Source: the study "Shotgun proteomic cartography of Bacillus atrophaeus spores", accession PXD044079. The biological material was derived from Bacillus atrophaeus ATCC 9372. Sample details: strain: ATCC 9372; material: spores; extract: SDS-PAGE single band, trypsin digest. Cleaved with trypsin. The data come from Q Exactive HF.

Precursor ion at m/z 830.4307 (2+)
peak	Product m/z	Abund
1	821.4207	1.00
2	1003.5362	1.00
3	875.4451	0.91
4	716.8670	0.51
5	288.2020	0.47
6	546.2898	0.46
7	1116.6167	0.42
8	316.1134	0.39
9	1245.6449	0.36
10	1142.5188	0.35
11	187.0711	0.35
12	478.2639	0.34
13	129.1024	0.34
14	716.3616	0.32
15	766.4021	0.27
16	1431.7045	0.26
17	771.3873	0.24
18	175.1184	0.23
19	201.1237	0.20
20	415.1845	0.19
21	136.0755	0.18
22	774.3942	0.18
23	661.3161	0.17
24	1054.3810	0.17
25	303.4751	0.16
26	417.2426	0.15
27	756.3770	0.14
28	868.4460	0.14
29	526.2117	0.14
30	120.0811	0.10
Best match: EVGEEIKTLDEELR 90%
PTMs: none; Molecular formula: C70H118N18O28; Monoisotopic mass: 1658.8363 Da; Precursor error: +6.4 ppm; Cleavages seen: 11 of 13; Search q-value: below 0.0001; Organism: Bacillus atrophaeus; Stretches of unproven order: E1-V2, G3-E4
Peak identities: 175.1184 y1 | 187.0711 int(GE) | 201.1237 a2 | 288.2020 y2 | 316.1134 int(GEE) | 415.1845 b4 | 417.2426 y3 | 526.2117 b5-H2O | 546.2898 y4 | 661.3161 y5 | 716.3616 y12 2+ | 716.8670 y12 2+ 13C | 756.3770 y6-H2O | 774.3942 y6 | 821.4207 precursor-H2O 2+ | 868.4460 b8-H2O | 875.4451 y7 | 1003.5362 y8 | 1116.6167 y9 | 1245.6449 y10 | 1431.7045 y12